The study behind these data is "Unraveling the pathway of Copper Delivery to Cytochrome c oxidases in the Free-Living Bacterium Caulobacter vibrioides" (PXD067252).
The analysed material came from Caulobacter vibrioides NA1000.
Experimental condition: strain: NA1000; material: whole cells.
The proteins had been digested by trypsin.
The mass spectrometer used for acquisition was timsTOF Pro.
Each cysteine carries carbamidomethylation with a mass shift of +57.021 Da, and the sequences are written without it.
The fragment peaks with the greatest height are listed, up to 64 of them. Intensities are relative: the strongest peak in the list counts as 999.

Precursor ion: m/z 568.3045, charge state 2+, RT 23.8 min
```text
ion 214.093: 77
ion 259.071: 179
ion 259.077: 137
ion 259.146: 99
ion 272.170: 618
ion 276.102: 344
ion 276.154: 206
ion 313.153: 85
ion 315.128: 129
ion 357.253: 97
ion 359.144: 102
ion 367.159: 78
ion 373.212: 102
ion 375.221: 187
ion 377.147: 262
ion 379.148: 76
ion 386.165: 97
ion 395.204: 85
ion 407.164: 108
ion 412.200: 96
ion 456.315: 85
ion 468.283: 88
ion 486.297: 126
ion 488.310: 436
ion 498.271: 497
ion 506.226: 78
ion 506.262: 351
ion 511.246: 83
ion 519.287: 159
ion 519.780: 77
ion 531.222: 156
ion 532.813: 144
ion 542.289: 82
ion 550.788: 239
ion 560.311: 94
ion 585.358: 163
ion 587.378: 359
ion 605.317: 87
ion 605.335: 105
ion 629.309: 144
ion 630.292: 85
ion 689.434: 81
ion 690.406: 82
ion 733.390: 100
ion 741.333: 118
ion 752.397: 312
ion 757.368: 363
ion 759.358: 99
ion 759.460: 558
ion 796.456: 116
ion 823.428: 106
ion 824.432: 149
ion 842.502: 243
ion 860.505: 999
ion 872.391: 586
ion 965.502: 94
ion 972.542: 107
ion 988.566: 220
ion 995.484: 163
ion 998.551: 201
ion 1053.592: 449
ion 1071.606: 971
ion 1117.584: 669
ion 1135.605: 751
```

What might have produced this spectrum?
1. M[Oxidation]QTATVLVEK, probability 99%

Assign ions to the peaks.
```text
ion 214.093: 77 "?"
ion 259.071: 179 "?"
ion 259.077: 137 "b2-NH3"
ion 259.146: 99 "?"
ion 272.170: 618 "?"
ion 276.102: 344 "b2"
ion 276.154: 206 "y2"
ion 313.153: 85 "?"
ion 315.128: 129 "?"
ion 357.253: 97 "?"
ion 359.144: 102 "b3-H2O"
ion 367.159: 78 "?"
ion 373.212: 102 "?"
ion 375.221: 187 "y3"
ion 377.147: 262 "b3"
ion 379.148: 76 "?"
ion 386.165: 97 "?"
ion 395.204: 85 "?"
ion 407.164: 108 "?"
ion 412.200: 96 "?"
ion 456.315: 85 "?"
ion 468.283: 88 "?"
ion 486.297: 126 "?"
ion 488.310: 436 "y4"
ion 498.271: 497 "?"
ion 506.226: 78 "?"
ion 506.262: 351 "?"
ion 511.246: 83 "?"
ion 519.287: 159 "?"
ion 519.780: 77 "?"
ion 531.222: 156 "b5-H2O"
ion 532.813: 144 "?"
ion 542.289: 82 "?"
ion 550.788: 239 "?"
ion 560.311: 94 "?"
ion 585.358: 163 "?"
ion 587.378: 359 "y5"
ion 605.317: 87 "?"
ion 605.335: 105 "?"
ion 629.309: 144 "?"
ion 630.292: 85 "b6-H2O"
ion 689.434: 81 "?"
ion 690.406: 82 "?"
ion 733.390: 100 "?"
ion 741.333: 118 "?"
ion 752.397: 312 "?"
ion 757.368: 363 "?"
ion 759.358: 99 "?"
ion 759.460: 558 "y7"
ion 796.456: 116 "b8-CH4SO"
ion 823.428: 106 "?"
ion 824.432: 149 "?"
ion 842.502: 243 "y8-H2O"
ion 860.505: 999 "y8"
ion 872.391: 586 "?"
ion 965.502: 94 "?"
ion 972.542: 107 "?"
ion 988.566: 220 "y9"
ion 995.484: 163 "?"
ion 998.551: 201 "?"
ion 1053.592: 449 "?"
ion 1071.606: 971 "?"
ion 1117.584: 669 "?"
ion 1135.605: 751 "prec"
```
Probable second peptide in the scan: AAGDAFVTTER (2+), giving 315.128 [b4], 386.165 [b5], 752.397 [y6], 823.428 [y7], 995.484 [y9]